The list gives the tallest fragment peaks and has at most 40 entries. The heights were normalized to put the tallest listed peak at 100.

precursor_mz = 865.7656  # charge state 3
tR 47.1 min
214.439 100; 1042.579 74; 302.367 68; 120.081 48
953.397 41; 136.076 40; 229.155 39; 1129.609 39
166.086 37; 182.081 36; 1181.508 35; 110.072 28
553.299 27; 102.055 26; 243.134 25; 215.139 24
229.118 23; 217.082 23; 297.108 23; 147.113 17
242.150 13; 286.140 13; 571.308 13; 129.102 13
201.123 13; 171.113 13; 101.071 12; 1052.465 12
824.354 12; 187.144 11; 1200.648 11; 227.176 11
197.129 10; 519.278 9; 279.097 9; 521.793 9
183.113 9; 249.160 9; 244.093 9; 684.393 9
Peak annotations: y1 at 147.11 | y10 at 1042.58 | y10++ at 521.79 | y11 at 1129.61 | y12 at 1200.65 | b8 at 824.35 | b9 at 953.40 | b10 at 1052.47 | b11 at 1181.51 | y1-H2O at 129.10 | y2-NH3 at 201.12 | Imm-Q at 101.07 | Imm-E at 102.06 | Imm-H at 110.07
Call: DSGEHAQVEVELTASPELEVIGSAK, 0.45 / DSGEHAQVEVELTASPEIEVIGSAK, 0.45

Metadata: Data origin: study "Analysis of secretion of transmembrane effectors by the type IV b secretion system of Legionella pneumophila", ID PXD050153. The sample was obtained from Legionella pneumophila. The peptides come from proteins digested with trypsin. Spectra from Q Exactive, fragmentation method HCD.